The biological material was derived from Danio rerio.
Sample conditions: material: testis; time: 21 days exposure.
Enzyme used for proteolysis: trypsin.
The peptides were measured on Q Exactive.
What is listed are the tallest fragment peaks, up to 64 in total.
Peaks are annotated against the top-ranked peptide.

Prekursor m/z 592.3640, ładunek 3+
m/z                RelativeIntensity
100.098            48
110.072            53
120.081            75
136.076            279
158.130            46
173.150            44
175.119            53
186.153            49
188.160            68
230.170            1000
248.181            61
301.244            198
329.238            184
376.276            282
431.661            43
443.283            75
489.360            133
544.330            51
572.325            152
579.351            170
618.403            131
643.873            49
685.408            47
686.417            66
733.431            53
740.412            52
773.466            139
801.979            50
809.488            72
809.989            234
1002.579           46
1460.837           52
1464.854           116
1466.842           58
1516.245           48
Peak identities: 376.276: y1 +K[+229.1629], 489.360: y2 +L, 618.403: y3 +E, 733.431: y4 +D, 329.238: b1 +[+229.1629]-V, 443.283: b2 +N, 572.325: b3 +E, 685.408: b4 +L, 579.351: b6++ +K[+229.1629]D, 643.873: b7++ +E, 301.244: a1, 544.330: a3, 230.170: whole tag
ID: [+229.1629]-VNELK[+229.1629]DELK[+229.1629], high, 99%
Modified residues: a TMT 6/10/11-plex tag on the N-terminus, a TMT 6/10/11-plex tag on K5 and a TMT 6/10/11-plex tag on K9
Elemental formula: C71[13C]12H142N15[15N]3O23
Monoisotopic mass: 1774.0809 Da
Mass error: -6.0 ppm
Matched intensity: 59%
Bonds covered: 8 of 8
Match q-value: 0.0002
Neutral mass: 1774.070 Da
Order not fixed by the main ion series: none